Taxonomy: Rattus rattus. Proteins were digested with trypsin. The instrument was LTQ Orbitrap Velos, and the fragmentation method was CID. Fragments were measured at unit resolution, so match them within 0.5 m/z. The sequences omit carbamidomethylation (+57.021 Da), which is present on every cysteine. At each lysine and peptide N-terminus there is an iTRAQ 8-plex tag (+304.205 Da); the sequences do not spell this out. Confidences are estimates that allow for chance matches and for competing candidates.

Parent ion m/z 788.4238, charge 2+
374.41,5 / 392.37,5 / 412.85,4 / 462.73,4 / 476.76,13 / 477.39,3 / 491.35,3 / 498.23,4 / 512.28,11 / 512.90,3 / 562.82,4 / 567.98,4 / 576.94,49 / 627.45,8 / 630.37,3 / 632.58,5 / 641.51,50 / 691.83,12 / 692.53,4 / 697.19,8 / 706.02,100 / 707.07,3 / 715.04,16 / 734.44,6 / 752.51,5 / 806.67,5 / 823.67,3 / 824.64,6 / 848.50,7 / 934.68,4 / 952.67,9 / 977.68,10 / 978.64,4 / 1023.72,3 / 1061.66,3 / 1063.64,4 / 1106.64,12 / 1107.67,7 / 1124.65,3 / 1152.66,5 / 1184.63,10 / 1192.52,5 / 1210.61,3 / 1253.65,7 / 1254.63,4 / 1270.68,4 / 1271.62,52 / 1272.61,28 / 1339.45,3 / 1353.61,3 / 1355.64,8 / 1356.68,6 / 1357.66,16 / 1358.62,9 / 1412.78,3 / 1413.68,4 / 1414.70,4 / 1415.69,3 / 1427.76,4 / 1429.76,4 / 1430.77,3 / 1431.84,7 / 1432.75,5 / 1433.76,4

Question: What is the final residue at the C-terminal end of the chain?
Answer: F, that is, phenylalanine.

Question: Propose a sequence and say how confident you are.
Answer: {"SKQAEEEF": 0.99}

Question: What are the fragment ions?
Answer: 706.02 (b7(2+)); 641.51 (b6(2+)); 576.94 (b5(2+)); 512.28 (b4(2+)); 1184.63 (y7); 952.67 (b3); 734.44 (y6-H2O); 824.64 (b2); 806.67 (b2-H2O); 392.37 (b1); 752.51 (y6); 1152.66 (b5); 934.68 (b3-H2O); 1023.72 (b4)

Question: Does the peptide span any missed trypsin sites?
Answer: The chain stayed uncut after K2, which makes 1.